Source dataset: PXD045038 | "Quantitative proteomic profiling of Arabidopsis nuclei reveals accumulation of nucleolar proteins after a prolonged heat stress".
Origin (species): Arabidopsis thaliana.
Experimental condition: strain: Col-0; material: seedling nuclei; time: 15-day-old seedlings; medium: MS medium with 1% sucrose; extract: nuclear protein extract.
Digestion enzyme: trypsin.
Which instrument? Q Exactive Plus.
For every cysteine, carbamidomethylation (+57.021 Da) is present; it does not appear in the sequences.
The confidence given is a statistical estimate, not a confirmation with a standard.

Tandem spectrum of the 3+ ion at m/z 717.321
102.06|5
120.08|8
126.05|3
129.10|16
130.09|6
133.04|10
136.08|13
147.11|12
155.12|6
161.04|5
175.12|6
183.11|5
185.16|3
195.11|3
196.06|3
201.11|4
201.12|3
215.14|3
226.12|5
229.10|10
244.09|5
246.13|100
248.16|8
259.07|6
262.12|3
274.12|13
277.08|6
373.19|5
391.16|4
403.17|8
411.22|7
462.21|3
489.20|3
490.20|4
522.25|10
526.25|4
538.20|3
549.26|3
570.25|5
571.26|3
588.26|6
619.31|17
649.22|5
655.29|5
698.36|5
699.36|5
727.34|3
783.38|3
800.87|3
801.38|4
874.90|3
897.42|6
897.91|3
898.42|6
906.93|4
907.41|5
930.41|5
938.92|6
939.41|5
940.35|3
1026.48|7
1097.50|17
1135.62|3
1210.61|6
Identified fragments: 147.11 = y1 +K, 248.16 = y2 +T, 411.22 = y3 +Y, 526.25 = y4 +D, 655.29 = y5 +E, 783.38 = y6 +K, 897.42 = y7 +N, 1026.48 = y8 +E, 1097.50 = y9 +A, 549.26 = y9²⁺, 1210.61 = y10 +I, 727.34 = y12²⁺ +NE, 800.87 = y13²⁺ +F, 938.92 = y15²⁺ +EM[+15.9949], 274.12 = b2 +CI, 403.17 = b3 +E, 940.35 = b7, 129.10 = y1-H2O, 130.09 = y1-NH3, 930.41 = y15-NH3²⁺, 133.04 = a1, 246.13 = a2, 244.09 = int NE, 259.07 = int EM[+15.9949]-H2O, 262.12 = int FN, 277.08 = int EM[+15.9949], 391.16 = int FNE, 538.20 = int EM[+15.9949]FN, 102.06 = imm. E, 120.08 = imm. F, 136.08 = imm. Y, 801.38 = y13²⁺ 13C
Assignment: CIEM[+15.9949]FNEIAENKEDYTK
Match probability: 99%
Chemical formula: C91H140N22O34S2; Explained intensity: 66%; Bond coverage: 14 of 16